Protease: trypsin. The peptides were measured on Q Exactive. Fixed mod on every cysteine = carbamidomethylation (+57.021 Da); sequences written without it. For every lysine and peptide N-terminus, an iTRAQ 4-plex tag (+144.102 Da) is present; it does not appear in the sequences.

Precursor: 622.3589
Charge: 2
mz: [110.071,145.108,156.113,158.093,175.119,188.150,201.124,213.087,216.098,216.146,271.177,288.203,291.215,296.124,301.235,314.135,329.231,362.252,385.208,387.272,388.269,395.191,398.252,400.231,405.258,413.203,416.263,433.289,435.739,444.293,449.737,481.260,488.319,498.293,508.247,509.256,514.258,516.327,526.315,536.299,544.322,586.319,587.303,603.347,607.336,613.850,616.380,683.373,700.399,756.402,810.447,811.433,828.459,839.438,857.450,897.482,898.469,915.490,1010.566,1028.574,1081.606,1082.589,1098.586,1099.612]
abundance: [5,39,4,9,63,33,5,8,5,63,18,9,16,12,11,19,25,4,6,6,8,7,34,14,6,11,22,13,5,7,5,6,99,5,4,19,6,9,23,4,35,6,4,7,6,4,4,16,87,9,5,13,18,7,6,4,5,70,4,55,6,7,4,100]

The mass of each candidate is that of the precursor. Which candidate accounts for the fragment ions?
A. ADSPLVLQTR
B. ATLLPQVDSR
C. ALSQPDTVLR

(C)
b and y ions matched to peaks: 4 for A, 3 for B and 15 for C.

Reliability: confident, 99%
Ion assignments: intact tag (145.108); y1-NH3 (158.093); y1 (175.119); a1 (188.150); internal LS (201.124); internal PD (213.087); internal SQ (216.098); b1 (216.146); y2-NH3 (271.177); y2 (288.203); internal PDT-H2O (296.124); a2 (301.235); internal PDT (314.135); b2 (329.231); y3 (387.272); a3 (388.269); b3-H2O (398.252); internal PDTV (413.203); b3 (416.263); y8-NH3²⁺ (449.737); y4 (488.319); a4 (516.327); b4-H2O (526.315); b4 (544.322); y5-NH3 (586.319); y5 (603.347); prec-NH3²⁺ (613.850); y6-NH3 (683.373); y6 (700.399); b6 (756.402); y7-H2O (810.447); y7-NH3 (811.433); y7 (828.459); b7-H2O (839.438); b7 (857.450); y8-H2O (897.482); y8-NH3 (898.469); y8 (915.490); y9-H2O (1010.566); y9 (1028.574)